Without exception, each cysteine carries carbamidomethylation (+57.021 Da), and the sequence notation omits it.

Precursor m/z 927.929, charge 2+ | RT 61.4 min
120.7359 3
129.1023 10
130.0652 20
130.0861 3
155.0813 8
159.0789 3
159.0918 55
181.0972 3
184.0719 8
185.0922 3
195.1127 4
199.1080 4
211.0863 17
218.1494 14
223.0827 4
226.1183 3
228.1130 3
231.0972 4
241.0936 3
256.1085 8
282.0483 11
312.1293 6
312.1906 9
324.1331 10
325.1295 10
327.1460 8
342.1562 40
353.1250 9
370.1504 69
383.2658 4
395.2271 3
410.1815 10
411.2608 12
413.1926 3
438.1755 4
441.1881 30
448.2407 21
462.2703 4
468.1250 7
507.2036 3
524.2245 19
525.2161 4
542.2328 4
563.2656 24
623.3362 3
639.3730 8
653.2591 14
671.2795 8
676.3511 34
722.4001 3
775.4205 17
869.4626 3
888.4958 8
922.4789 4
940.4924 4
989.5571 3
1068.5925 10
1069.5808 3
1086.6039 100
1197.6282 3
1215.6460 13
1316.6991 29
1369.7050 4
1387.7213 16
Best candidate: NS[+79.9663]WATEPTLVLDTEAK (0.99)
PTMs: phosphorylation on S2 | Chemical formula: C78H124N19O31P | Bond coverage: 12 of 15 | From protein: Apolipoprotein B receptor (Apobr, Q8VBT6) | Location: 397-412 | Precursor neutral mass: 1853.843 Da | Order not fixed by the main ion series: N1-S2, T13-E14, A15-K16
Explained peaks: y1-H2O 129.1023, y1-NH3 130.0861, imm W 159.0918, int PT-H2O 181.0972, b2-H3PO4 184.0719, int PT 199.1080, y2 218.1494, int TE 231.0972, b2 282.0483, int PTL 312.1906, b3-H3PO4 370.1504, int PTLV 411.2608, b4-H3PO4 441.1881, y4 448.2407, b3 468.1250, b5-H3PO4 542.2328, y5 563.2656, int PTLVLD 639.3730, b6-H3PO4 671.2795, y6 676.3511, y7 775.4205, y8 888.4958, y9 989.5571, y10-H2O 1068.5925, y10-NH3 1069.5808, y10 1086.6039, y11-H2O 1197.6282, y11 1215.6460, y12 1316.6991, y13-H2O 1369.7050, y13 1387.7213

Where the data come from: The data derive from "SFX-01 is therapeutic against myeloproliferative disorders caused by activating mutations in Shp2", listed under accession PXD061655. Material from Mus musculus was analysed. CD11b+ bone marrow cells lysed in 8 M urea with phosphatase inhibitors; 110 µg protein trypsin-digested; desalting and TiO2 phosphopeptide enrichment on AssayMAP Bravo; nanoLC (60 min gradient) on Q Exactive Plus, data-dependent top15. Experimental condition: material: CD11b+ myeloid bone marrow cells; genotype: Ptpn11 D61G heterozygous; time: 2 h; medium: serum-free medium; extract: TiO2-enriched phosphopeptides. The proteins were cleaved with trypsin.